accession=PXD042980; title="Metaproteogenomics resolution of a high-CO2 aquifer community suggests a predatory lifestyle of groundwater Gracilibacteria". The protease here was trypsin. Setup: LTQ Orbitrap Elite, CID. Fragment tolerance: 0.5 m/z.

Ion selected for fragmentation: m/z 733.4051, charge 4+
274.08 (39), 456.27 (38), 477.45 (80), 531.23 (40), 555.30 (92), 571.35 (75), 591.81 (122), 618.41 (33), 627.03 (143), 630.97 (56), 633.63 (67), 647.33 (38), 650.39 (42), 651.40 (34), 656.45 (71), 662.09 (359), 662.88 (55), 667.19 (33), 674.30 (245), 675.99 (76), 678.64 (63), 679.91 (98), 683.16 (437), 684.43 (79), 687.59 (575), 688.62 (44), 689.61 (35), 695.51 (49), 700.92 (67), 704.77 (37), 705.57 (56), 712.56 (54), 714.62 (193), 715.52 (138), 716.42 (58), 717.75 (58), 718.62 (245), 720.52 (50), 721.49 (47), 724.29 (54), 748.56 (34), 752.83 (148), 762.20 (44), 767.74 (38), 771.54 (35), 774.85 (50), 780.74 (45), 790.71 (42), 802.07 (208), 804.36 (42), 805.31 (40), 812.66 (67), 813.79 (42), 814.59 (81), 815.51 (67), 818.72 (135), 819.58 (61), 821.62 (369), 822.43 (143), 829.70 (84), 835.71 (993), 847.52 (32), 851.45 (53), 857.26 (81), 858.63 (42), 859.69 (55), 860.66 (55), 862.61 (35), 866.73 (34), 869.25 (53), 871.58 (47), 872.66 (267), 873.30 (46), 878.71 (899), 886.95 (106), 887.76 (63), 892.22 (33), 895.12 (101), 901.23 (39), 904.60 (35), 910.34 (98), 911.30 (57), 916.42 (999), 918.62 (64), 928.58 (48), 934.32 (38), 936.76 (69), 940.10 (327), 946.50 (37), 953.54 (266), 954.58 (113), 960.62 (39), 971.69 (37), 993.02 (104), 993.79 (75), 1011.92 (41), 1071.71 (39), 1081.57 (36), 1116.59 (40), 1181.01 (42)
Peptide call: IAIETM(+15.99)DGVLVHSLLGALKPGDIPAEVR
Match probability: 0.99
Other possibilities: -
Mods: oxidation on M6 | Chemical formula: C130H220N34O40S | Share of listed intensity explained: 48% | Bond coverage: 16 of 27 | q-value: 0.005 | Residues the ladder does not order: A2-I3, L10-V11, S13-L14, G16-L18, P20-D22, P24-R28
Matched peaks: y(26)^3 or b(18)-H2O^2 = 916.42, y(24)^3 = 835.71, y(25)^3 = 878.71, y(13)^2 = 662.09, y(27)^3 = 940.10, y(9) = 953.54, y(14)^2 = 718.62, y(23)^3 = 802.07, y(21)^3 = 714.62, y(22)^3 = 752.83, y(16)^2 = 818.72, y(17)^3 = 591.81, y(9) iso1 = 954.58, y(17)^2 = 886.95, y(19)^2 = 993.02, y(9)^2 = 477.45, y(6) = 684.43, y(5) = 571.35, b(9) = 946.50, y(10) = 1081.57, b(8) = 847.52